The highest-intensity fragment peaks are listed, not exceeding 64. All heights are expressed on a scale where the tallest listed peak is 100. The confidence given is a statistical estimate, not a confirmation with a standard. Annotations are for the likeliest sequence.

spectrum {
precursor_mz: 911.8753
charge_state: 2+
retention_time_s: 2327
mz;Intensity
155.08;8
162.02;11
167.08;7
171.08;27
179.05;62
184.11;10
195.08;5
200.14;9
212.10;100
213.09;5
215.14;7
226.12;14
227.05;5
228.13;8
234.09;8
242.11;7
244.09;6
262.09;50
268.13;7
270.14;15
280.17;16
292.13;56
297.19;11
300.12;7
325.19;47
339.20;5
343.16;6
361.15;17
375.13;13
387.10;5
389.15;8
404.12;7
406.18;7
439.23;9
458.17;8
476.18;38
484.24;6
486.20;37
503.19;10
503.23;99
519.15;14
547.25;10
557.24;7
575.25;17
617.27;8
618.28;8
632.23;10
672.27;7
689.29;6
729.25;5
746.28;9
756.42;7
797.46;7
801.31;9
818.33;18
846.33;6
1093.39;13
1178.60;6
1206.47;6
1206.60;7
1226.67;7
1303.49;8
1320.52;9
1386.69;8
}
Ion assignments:
179.05 y_1
184.11 NP-CO internal
200.14 LN-CO internal
212.10 NP internal
228.13 LN internal
234.09 a_2
244.09 NE internal
262.09 b_2
292.13 y_2
325.19 LNP internal
343.16 VNE internal
361.15 b_3
375.13 C[Carbamidomethyl]VD internal
389.15 y_3-NH3
404.12 NEC[Carbamidomethyl] internal
406.18 y_3
439.23 LNPN internal
458.17 b_4-H2O
476.18 b_4
486.20 y_4-NH3
503.19 VNEC[Carbamidomethyl] internal
503.23 y_4
519.15 NEC[Carbamidomethyl]D internal
547.25 a_5
557.24 b_5-H2O
575.25 b_5
617.27 y_5
672.27 b_6-NH3
689.29 b_6
801.31 b_7-NH3
818.33 b_7
1093.39 b_9
1206.47 b_10
1303.49 b_11-NH3
1320.52 b_11
Peptide: TC[Carbamidomethyl]VDVNEC[Carbamidomethyl]DLNPNIC[Carbamidomethyl]
Confidence: high
Other contenders: -
Calculated monoisotopic mass: 1821.7332 Da | Error: +1.6 ppm | Backbone bonds with an ion: 12 of 14 | Protein's organism: Homo sapiens | Precursor neutral mass: 1821.736 Da | Termini: one end was not made by the enzyme | Residues whose order the peaks leave open: T1-C2, C8-D9

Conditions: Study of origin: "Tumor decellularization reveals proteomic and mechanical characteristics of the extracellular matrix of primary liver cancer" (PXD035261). The sample derives from Homo sapiens. Proteins were subjected to digestion with trypsin. Instrument: Orbitrap Fusion Lumos; fragmentation: HCD.